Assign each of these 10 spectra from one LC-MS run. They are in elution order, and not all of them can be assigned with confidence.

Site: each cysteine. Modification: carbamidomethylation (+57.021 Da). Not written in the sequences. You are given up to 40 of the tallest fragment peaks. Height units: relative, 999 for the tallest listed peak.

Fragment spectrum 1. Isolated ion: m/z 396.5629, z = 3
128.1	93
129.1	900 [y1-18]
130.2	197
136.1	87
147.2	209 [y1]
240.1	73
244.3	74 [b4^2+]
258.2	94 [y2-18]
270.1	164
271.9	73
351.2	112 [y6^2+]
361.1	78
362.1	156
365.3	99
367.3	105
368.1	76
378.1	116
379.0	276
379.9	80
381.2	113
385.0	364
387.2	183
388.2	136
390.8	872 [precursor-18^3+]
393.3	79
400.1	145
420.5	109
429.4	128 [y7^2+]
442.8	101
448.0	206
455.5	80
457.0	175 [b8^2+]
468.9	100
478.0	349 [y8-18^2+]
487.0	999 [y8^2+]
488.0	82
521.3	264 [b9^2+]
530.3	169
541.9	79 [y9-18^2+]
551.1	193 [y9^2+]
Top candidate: SKDRPSKLEK
Estimated confidence: secure, 99%
Theoretical neutral mass: 1186.6670 Da; Error: -0.1 ppm

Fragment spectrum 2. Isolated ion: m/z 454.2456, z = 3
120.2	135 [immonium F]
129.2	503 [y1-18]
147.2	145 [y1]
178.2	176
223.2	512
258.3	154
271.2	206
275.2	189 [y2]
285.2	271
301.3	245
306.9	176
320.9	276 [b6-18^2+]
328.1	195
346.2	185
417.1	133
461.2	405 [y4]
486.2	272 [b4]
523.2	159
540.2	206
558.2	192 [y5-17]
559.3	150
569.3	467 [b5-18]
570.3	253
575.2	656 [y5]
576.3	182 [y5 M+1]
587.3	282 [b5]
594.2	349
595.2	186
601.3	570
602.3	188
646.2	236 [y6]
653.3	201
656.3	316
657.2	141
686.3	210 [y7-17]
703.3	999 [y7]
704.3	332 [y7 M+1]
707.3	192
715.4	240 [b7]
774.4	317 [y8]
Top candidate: KLPFTAGANGEQK
Estimated confidence: secure, 99%
Theoretical neutral mass: 1359.7147 Da; Error: +0.2 ppm

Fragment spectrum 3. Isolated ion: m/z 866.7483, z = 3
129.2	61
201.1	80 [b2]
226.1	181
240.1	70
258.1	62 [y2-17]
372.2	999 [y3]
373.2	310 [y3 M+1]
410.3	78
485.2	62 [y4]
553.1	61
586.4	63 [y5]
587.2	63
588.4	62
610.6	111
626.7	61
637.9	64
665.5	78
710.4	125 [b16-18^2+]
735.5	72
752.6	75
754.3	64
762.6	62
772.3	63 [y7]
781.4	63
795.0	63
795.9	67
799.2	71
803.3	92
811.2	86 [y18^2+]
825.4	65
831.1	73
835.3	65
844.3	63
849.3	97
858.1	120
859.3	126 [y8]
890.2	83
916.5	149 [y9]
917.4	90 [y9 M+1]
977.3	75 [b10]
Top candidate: LSPGNSGNYSSGASSASASGSSVTIPQK
Estimated confidence: probable, 90%
Theoretical neutral mass: 2597.2205 Da; Error: +1.0 ppm

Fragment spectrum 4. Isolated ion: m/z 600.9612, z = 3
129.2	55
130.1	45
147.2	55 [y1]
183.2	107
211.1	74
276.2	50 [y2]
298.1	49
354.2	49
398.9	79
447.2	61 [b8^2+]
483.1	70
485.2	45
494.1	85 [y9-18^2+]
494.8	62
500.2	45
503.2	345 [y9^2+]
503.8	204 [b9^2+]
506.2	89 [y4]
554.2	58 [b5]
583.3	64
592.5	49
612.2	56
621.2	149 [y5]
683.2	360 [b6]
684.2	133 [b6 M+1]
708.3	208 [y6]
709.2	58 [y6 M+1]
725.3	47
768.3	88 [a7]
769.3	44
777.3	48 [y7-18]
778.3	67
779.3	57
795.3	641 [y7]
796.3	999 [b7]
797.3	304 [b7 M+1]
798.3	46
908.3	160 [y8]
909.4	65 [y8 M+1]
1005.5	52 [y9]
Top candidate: APQQEELPLSSDMVEK
Estimated confidence: secure, 99%
Theoretical neutral mass: 1799.8611 Da; Error: +0.4 ppm

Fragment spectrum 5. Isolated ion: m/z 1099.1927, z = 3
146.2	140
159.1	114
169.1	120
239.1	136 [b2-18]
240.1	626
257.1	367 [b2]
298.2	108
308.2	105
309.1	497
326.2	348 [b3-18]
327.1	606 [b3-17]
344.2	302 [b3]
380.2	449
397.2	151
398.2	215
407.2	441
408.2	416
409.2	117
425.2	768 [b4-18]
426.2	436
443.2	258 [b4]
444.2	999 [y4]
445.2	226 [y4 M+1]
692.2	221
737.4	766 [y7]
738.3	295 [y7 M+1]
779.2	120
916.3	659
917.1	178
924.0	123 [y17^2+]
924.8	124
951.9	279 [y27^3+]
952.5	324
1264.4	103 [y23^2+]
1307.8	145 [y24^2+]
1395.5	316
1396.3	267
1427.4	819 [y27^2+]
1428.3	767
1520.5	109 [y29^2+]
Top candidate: QQSVPAASSYDSPMPPSM(ox)EDRAPLPPVPAEK
Estimated confidence: uncertain, 50%
Runners-up: QQSVPAASSYDSPM(ox)PPSMEDRAPLPPVPAEK (uncertain, 40%)
Positional isomers that this scan does not fully resolve.

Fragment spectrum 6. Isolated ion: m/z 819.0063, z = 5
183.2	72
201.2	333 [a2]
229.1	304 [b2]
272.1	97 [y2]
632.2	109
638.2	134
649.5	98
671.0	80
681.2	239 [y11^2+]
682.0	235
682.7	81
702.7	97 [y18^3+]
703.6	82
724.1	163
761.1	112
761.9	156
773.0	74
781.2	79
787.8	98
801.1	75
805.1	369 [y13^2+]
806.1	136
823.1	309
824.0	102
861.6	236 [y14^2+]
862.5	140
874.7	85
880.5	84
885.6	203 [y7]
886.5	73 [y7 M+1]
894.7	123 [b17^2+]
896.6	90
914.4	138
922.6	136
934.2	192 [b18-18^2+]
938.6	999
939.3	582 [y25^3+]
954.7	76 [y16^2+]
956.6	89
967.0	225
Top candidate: EVLPASPRPDQSRPTGVPTPTSVLSCPSYEEVM(ox)HTPR
Estimated confidence: probable, 90%
Theoretical neutral mass: 4089.9888 Da; Error: +1.5 ppm

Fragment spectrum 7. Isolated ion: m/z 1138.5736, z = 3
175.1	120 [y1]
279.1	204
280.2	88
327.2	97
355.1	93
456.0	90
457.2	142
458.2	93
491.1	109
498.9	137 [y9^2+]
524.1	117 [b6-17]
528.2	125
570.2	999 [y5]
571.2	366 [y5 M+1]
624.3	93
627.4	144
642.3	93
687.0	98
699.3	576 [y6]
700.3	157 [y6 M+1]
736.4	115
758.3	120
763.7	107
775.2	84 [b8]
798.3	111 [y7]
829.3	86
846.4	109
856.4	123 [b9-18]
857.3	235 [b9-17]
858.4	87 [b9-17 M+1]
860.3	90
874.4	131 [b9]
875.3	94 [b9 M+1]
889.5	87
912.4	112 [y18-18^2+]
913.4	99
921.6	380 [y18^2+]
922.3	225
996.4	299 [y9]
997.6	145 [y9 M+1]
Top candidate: QGSPNGYAVLLATQATPSGLGTEGM(ox)PTVEPGLQR
Estimated confidence: probable, 90%
Theoretical neutral mass: 3412.6933 Da; Error: +1.7 ppm

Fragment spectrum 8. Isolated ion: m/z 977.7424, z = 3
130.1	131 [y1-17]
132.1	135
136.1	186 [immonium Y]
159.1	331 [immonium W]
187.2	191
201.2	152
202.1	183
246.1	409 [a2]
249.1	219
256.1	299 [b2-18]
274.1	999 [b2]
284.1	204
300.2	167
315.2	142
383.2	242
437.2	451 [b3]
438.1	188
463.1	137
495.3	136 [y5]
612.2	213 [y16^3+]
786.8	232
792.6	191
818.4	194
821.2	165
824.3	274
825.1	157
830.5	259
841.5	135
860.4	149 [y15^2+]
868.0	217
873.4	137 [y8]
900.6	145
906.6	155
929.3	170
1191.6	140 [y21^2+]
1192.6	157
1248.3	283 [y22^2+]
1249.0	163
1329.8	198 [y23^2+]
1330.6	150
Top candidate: SWYIADIFTDESEDDRDSCMGSGFK
Estimated confidence: probable, 90%
Theoretical neutral mass: 2930.2011 Da; Error: +1.5 ppm

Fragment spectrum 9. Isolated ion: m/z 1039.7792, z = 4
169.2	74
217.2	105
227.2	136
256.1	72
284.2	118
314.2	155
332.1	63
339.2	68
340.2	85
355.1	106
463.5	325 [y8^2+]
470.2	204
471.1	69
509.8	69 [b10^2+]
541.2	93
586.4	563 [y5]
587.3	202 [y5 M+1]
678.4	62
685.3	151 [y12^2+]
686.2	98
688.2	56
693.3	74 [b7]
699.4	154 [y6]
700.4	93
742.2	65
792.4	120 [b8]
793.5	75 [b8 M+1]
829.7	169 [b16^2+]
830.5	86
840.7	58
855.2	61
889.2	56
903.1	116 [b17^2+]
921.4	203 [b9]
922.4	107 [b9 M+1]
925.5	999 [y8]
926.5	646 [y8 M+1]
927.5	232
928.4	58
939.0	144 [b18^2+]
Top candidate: GLSHLGQVEPVPWADAFAGPEDDLDLGPFSLPELPLQTK
Estimated confidence: probable, 90%
Theoretical neutral mass: 4155.0841 Da; Error: +0.9 ppm

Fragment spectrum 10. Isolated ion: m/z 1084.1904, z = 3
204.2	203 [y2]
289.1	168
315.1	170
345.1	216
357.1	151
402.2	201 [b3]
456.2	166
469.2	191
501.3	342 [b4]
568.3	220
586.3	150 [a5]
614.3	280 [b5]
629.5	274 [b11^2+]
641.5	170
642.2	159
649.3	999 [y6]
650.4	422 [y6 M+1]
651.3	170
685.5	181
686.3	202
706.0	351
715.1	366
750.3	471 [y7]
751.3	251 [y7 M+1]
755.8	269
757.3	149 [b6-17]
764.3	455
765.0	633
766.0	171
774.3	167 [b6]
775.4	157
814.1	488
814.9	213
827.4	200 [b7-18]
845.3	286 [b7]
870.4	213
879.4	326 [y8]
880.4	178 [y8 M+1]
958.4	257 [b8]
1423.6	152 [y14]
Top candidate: LCQVLCALGNQLCALLGADSDVETPSNFGK
Estimated confidence: probable, 90%
Theoretical neutral mass: 3249.5468 Da; Error: +0.8 ppm

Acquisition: The sample was digested using trypsin. Method used for fragmentation: HCD. Fragment tolerance: 0.5 m/z.